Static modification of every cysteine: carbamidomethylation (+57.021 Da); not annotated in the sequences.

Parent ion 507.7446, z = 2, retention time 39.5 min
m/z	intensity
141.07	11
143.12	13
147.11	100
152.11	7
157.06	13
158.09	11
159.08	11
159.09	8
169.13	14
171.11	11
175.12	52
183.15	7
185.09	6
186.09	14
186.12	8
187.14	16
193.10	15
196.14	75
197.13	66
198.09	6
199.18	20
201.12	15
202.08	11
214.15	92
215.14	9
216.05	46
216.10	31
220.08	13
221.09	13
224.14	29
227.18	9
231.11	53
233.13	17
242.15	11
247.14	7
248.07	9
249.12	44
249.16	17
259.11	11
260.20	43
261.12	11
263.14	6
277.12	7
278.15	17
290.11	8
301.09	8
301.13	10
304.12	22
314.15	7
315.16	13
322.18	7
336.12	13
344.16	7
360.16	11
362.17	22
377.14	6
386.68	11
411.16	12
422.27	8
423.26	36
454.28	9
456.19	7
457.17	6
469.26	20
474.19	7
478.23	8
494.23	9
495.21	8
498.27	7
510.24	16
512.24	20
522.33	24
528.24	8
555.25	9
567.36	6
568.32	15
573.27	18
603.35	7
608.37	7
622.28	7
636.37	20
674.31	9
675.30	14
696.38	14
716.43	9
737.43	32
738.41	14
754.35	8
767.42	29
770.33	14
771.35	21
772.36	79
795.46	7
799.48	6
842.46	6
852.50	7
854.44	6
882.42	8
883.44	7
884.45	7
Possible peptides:
1. CSAQVFFR [90%]
Modified residues: only the fixed ones | Elemental formula: C45H67N13O12S | Theoretical neutral mass: 1013.4753 Da | Mass error: -0.6 ppm | Explained intensity: 11% | Bonds covered: 7 of 7 | Protein's organism: Bos taurus | Order taken from the database: none
Fragment ions:
* 175.12 = y1
* 322.18 = y2
* 469.26 = y3
* 568.32 = y4
* 696.38 = y5
* 767.42 = y6
* 854.44 = y7
* 248.07 = b2
* 158.09 = y1-NH3
* 301.09 = b3-H2O
* 675.30 = b6-H2O
* 220.08 = a2

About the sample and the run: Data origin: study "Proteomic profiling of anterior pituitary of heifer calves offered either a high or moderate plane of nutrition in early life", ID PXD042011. The biological source of the sample is Bos taurus. Frozen pituitary tissue was bead-homogenised and the protein extracted, then digested with the PreOmics iST kit. Label-free LC-MS/MS used an M-Class UPLC coupled to a Q Exactive HF-X in random order. Proteins were quantified with MaxQuant. Conditions of this sample: material: anterior pituitary; time: 21 weeks of age. Enzymatic digestion was performed using trypsin. Method used for fragmentation: HCD.